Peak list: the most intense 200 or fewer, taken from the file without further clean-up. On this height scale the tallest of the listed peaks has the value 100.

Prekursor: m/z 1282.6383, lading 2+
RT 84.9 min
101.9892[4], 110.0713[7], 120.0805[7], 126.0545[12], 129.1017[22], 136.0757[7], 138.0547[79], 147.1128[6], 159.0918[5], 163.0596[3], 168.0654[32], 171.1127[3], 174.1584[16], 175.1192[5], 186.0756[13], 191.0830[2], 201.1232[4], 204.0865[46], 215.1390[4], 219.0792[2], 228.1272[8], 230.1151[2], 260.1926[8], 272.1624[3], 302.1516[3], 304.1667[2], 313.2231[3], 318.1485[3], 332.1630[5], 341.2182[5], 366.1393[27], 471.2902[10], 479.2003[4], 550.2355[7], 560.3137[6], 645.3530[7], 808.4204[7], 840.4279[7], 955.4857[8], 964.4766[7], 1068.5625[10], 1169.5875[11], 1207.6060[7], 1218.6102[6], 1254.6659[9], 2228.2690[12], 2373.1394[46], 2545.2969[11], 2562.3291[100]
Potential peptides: {"W(+31.99)IM(+15.99)AVAESQVFSVLFYSSPNLK": "probable"}
Calculated mass: 2563.2669 Da; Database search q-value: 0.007; Neutral mass: 2563.262 Da; Stretches of unproven order: W1-I2, V5-F11, S12-V13, P19-N20
Fragment annotation:
- 147.1128: y1
- 260.1926: y2
- 471.2902: y4
- 645.3530: y6
- 808.4204: y7
- 955.4857: y8
- 1068.5625: y9
- 1254.6659: y11
- 332.1630: b2
- 479.2003: b3
- 550.2355: b4
- 129.1017: y1-H2O
- 191.0830: a1
- 304.1667: a2
- 120.0805: immonium F
- 136.0757: immonium Y
- 159.0918: immonium W

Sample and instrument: Enzymatic digestion was performed using trypsin.